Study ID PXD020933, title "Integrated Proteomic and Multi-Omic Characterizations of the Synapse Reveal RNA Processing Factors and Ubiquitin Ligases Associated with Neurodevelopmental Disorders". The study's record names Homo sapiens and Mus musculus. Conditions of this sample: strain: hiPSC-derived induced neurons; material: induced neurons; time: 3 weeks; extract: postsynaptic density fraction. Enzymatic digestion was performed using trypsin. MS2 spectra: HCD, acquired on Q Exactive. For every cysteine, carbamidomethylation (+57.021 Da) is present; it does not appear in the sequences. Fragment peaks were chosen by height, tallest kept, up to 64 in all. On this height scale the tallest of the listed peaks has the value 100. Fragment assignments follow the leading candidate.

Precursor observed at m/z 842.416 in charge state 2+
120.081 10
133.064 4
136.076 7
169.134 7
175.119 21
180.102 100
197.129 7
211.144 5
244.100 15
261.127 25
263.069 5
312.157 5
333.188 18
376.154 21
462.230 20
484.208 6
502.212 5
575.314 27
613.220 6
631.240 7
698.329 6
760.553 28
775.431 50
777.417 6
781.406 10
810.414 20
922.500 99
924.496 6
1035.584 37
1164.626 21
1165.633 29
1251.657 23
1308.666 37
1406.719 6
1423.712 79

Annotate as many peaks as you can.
{"y1": 175.119, "y3": 333.188, "y4": 462.230, "y5": 575.314, "y7": 775.431, "y8": 922.500, "y9": 1035.584, "y10": 1164.626, "y11": 1251.657, "y13": 1423.712, "b2": 261.127, "b3": 376.154, "b2-CH4SO": 197.129, "b3-CH4SO": 312.157, "b6-H2O": 631.240, "parent-CH4SO^2": 810.414, "int(M(ox)D)": 263.069, "imm(F)": 120.081, "y10 M+1": 1165.633}

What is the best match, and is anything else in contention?
LM(ox)DGSEIFSLLESAR [near certain]

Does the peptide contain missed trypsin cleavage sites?
The peptide contains none.

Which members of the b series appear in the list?
b2 and b3.

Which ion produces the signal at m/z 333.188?
The ion y3 gives the peak at m/z 333.188; it corresponds to the last 3 residues (SAR), charge 1+.